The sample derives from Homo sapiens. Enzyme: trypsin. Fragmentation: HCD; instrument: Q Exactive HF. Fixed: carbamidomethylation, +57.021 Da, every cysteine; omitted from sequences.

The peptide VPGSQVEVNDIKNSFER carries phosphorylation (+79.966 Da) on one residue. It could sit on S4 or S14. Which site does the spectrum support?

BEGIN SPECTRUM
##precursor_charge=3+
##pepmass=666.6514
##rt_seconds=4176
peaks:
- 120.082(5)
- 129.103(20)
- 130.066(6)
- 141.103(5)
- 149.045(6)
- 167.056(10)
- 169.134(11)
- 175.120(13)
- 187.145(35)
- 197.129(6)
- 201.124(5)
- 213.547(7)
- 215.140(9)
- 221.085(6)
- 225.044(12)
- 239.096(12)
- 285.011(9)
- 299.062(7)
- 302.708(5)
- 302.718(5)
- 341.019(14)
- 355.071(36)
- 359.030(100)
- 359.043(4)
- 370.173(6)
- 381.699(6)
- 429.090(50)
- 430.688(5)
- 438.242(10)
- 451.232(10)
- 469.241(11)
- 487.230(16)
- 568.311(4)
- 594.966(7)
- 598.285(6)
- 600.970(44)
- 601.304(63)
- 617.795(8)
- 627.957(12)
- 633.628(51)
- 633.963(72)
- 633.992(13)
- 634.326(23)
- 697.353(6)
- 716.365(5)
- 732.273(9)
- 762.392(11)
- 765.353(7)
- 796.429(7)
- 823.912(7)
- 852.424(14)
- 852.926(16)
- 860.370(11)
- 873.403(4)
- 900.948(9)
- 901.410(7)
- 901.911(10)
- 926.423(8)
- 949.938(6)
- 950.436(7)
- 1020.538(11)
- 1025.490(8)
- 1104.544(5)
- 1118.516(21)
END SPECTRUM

The modification is assigned to S14: VPGSQVEVNDIKNS(ph)FER. b5 at 469.241, y7^2 at 487.230 and y6 at 860.370: consistent with S14, not with S4.

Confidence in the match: 99%
Peaks accounted for:
m/z 120.082: imm. F
m/z 169.134: a2
m/z 175.120: y1
m/z 197.129: b2
m/z 370.173: internal PGSQ
m/z 381.699: y6-98^2
m/z 430.688: y6^2
m/z 438.242: y7-98^2
m/z 451.232: y3
m/z 469.241: b5
m/z 487.230: y7^2
m/z 568.311: b6
m/z 598.285: internal PGSQVE
m/z 633.628: y16^3
m/z 633.963: y16^3 M+1
m/z 633.992: precursor-98^3
m/z 634.326: precursor-98^3 M+1
m/z 697.353: b7
m/z 716.365: y12-98^2
m/z 732.273: y5
m/z 762.392: y6-98
m/z 765.353: y12^2
m/z 796.429: b8
m/z 823.912: y14-98^2
m/z 852.424: y15-98^2
m/z 852.926: y15-98^2 M+1
m/z 860.370: y6
m/z 900.948: y16-98^2
m/z 901.410: y15^2
m/z 901.911: y15^2 M+1
m/z 949.938: y16^2
m/z 950.436: y16^2 M+1
m/z 1025.490: b10
m/z 1104.544: y9-98